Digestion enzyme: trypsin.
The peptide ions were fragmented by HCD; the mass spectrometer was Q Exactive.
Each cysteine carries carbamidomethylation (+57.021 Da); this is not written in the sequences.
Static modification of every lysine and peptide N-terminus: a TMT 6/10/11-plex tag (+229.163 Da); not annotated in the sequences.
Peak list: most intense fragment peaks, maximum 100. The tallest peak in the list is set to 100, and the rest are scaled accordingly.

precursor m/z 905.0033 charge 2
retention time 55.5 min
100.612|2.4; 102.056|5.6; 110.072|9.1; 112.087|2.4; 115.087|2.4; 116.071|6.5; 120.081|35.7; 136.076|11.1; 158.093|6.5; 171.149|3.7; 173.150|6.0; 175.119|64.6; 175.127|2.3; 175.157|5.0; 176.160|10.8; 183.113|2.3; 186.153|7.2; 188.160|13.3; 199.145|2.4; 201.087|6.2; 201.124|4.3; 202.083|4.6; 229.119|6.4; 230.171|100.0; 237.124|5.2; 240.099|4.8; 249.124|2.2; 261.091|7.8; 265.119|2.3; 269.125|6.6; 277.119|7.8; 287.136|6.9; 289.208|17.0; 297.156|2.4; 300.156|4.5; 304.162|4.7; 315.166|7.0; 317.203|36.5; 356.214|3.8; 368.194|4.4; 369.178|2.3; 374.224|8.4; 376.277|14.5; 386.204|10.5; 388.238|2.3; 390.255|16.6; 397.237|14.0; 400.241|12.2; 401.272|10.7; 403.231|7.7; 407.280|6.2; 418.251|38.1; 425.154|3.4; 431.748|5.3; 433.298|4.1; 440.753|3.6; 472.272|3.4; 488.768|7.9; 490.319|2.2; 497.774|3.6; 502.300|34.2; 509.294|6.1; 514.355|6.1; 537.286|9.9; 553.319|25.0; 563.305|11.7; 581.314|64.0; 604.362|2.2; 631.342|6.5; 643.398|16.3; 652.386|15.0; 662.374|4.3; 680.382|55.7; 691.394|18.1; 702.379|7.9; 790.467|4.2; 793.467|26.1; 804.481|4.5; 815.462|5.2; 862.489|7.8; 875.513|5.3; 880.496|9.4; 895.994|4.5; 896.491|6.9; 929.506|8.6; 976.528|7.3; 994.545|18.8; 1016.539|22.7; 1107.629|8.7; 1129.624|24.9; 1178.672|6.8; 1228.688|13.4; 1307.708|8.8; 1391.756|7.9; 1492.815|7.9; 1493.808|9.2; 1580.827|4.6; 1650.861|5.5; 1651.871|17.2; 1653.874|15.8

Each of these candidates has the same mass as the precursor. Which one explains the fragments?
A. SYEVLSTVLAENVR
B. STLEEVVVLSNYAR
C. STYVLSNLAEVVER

The peptide is STYVLSNLAEVVER (C).

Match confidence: 0.99
Fragment assignments: 230.171 = cleaved tag, 175.119 = y_1, 581.314 = b_3, 680.382 = b_4, 418.251 = b_2, 317.203 = b_1, 502.300 = y_4, 793.467 = b_5, 553.319 = a_3, 1129.624 = y_10, 1016.539 = y_9, 994.545 = b_7, 289.208 = a_1, 390.255 = a_2, 652.386 = a_4, 1228.688 = y_11, 400.241 = b_2-H2O, 563.305 = b_3-H2O, 136.076 = imm. Y, 386.204 = y_3-NH3, 880.496 = b_6, 1493.808 = y_13 iso1, 1307.708 = b_10, 1107.629 = b_8, 929.506 = y_8, 1391.756 = y_12, 702.379 = y_6, 1492.815 = y_13, 862.489 = b_6-H2O, 403.231 = y_3, 976.528 = b_7-H2O, 315.166 = internal LSN, 896.491 = parent-NH3(2+), 287.136 = y_2-NH3, 1178.672 = b_9, 631.342 = y_5, 158.093 = y_1-NH3, 229.119 = internal EV, 201.087 = internal AE, 102.056 = imm. E, 237.124 = internal TY-CO, 815.462 = y_7, 304.162 = y_2, 202.083 = internal SN, 300.156 = internal AEV, 895.994 = parent-H2O(2+), 662.374 = b_4-H2O, 201.124 = internal LS, 171.149 = internal VV-CO, 112.087 = imm. R-NH3, 199.145 = internal VV, 297.156 = internal LSN-H2O, 183.113 = internal LS-H2O, 265.119 = internal TY